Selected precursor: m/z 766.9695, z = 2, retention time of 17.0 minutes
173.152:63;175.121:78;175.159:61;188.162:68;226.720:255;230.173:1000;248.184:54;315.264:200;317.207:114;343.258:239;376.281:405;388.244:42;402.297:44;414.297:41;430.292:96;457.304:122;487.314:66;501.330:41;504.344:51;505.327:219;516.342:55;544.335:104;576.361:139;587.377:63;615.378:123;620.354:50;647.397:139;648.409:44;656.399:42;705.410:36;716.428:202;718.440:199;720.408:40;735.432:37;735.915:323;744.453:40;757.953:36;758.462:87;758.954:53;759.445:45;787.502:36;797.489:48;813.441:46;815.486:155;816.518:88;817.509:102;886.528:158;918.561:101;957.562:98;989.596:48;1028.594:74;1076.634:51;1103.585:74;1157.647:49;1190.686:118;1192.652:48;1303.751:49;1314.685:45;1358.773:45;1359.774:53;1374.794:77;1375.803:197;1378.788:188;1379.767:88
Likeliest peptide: [TMT6plex]-INSATVAAAEK[TMT6plex]
Assignment confidence: 0.99
Theoretical neutral mass: 1531.8976 Da | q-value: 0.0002 | Measured neutral mass: 1531.924 Da | Order taken from the database: none
Peak annotations: 230.173 = tag ion | 315.264 = a1+ | 343.258 = b1+ | 376.281 = y1+ | 457.304 = b2+ | 487.314 = y2-H2O+ | 505.327 = y2+ | 516.342 = a3+ | 544.335 = b3+ | 576.361 = y3+ | 587.377 = a4+ | 615.378 = b4+ | 647.397 = y4+ | 648.409 = y4+ iso1 | 716.428 = b5+ | 718.440 = y5+ | 757.953 = precursor-H2O++ | 758.462 = precursor-NH3++ | 758.954 = precursor-NH3++ iso1 | 759.445 = precursor-NH3++ iso2 | 787.502 = a6+ | 797.489 = b6-H2O+ | 815.486 = b6+ | 817.509 = y6+ | 886.528 = b7+ | 918.561 = y7+ | 957.562 = b8+ | 989.596 = y8+ | 1028.594 = b9+ | 1076.634 = y9+ | 1157.647 = b10+ | 1190.686 = y10+

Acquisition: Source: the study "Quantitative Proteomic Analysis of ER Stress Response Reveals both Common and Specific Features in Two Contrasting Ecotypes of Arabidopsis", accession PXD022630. Origin (species): Arabidopsis thaliana. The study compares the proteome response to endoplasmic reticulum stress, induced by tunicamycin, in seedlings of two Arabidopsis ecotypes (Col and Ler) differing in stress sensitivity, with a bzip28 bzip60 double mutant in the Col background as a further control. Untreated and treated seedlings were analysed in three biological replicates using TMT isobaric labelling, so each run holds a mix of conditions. Sample details: material: whole seedlings. Digest: trypsin. Fragmentation: HCD; instrument: Q Exactive.